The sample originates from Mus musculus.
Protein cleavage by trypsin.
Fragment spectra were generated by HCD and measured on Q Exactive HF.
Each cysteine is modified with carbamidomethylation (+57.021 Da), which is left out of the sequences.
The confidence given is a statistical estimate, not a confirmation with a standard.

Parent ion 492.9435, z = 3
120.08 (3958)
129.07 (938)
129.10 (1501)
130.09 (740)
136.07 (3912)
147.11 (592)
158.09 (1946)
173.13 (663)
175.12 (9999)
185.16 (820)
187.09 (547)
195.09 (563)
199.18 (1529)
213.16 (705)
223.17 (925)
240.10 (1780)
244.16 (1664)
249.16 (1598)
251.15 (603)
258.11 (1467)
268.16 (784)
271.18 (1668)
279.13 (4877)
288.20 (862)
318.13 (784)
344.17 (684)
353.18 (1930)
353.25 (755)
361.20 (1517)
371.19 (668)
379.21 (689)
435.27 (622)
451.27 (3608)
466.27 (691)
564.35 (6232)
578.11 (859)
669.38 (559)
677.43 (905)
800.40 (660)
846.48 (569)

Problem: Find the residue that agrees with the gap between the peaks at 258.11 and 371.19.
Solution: gap=113.08; residue=leucine or isoleucine (L/I); residue mass=113.08

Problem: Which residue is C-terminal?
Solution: That is arginine (R).

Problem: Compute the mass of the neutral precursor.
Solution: 1475.809 Da, which is the difference m/z − 1.00728 multiplied by 3.

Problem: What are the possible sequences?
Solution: EQLLMNALLYLR
Confidence: 0.99

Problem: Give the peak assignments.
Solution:
136.07  immonium Y
158.09  y1-NH3
175.12  y1
240.10  b2-H2O
258.11  b2
271.18  y2-NH3
288.20  y2
353.18  b3-H2O
371.19  b3
451.27  y3
466.27  b4-H2O
564.35  y4
677.43  y5
800.40  b7

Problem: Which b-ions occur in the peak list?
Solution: b2, b3 and b7.

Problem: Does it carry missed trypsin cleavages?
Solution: No missed cleavages.

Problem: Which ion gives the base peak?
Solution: m/z 175.12 is assigned as y1, that is, the last residue (R), charge 1+.